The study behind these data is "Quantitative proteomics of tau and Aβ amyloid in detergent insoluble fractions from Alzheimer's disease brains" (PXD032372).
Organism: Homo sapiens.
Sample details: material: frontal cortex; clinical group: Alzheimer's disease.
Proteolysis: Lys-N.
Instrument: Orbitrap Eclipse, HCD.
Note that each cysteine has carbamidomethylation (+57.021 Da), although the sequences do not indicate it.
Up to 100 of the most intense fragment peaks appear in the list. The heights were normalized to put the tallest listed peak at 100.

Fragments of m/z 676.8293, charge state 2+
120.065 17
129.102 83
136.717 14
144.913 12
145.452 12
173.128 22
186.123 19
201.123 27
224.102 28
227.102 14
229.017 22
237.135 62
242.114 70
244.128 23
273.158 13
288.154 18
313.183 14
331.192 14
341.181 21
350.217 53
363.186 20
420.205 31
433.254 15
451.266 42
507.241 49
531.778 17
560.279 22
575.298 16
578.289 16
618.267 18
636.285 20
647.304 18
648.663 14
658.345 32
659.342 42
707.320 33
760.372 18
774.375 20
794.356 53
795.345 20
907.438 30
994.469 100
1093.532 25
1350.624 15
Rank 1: ASTVSLSAESGKSE - 99%
Chemical formula: C54H93N15O25 | Theoretical neutral mass: 1351.6467 Da | Precursor mass error: -2.0 ppm | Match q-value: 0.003 | Source protein: NADH dehydrogenase [ubiquinone] flavoprotein 3, mitochondrial (NDUFV3, P56181) | Location: 29-42 | Taxon: Homo sapiens | Cleavage: one end was not made by the enzyme
Peak identities:
ion	m/z
y10	994.469
b3-H2O	242.114
y8	794.356
y5	507.241
y7	707.320
y4	420.205
y9	907.438
y11	1093.532
b4-H2O	341.181
y6	636.285
y3	363.186
y6-H2O	618.267
int(STV)	288.154
int(SGK)	273.158